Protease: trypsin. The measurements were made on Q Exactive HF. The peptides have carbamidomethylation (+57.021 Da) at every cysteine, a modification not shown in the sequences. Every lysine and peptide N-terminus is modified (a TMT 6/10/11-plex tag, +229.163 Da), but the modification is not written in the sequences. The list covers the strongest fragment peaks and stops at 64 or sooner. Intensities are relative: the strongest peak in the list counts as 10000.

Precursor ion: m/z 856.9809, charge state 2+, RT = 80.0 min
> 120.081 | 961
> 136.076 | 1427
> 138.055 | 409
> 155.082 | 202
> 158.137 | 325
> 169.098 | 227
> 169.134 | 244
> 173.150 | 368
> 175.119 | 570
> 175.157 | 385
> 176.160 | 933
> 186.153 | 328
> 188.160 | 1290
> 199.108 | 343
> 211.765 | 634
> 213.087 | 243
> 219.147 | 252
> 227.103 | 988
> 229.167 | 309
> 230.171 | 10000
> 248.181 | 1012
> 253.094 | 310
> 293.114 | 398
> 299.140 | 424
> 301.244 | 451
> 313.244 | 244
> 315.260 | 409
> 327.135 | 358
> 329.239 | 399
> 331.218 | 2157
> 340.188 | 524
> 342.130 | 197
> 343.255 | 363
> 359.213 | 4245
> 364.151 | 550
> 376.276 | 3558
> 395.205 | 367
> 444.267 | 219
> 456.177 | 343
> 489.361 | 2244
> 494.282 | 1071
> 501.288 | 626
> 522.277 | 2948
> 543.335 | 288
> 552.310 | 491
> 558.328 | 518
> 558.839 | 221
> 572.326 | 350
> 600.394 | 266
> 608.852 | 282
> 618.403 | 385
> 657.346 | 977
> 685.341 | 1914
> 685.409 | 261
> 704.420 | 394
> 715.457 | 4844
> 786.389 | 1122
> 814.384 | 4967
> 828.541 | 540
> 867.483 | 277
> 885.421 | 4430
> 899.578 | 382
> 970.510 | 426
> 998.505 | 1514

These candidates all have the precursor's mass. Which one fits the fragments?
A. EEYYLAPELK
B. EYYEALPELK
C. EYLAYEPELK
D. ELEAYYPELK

Choice B, EYYEALPELK.

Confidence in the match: 99%
Assignments:
| m/z | ion |
|---|---|
| 230.171 | tag ion |
| 814.384 | b4 |
| 715.457 | y4 |
| 885.421 | b5 |
| 359.213 | b1 |
| 376.276 | y1 |
| 522.277 | b2 |
| 489.361 | y2 |
| 331.218 | a1 |
| 685.341 | b3 |
| 998.505 | b6 |
| 136.076 | Imm-Y |
| 786.389 | a4 |
| 494.282 | a2 |
| 227.103 | PE internal |
| 657.346 | a3 |
| 364.151 | YEA internal |
| 828.541 | y5 |
| 340.188 | LPE internal |
| 970.510 | a6 |
| 299.140 | YY-CO internal |
| 293.114 | YE internal |
| 618.403 | y3 |
| 899.578 | y6 |
| 327.135 | YY internal |
| 456.177 | YYE internal |
| 199.108 | PE-CO internal |
| 600.394 | y3-H2O |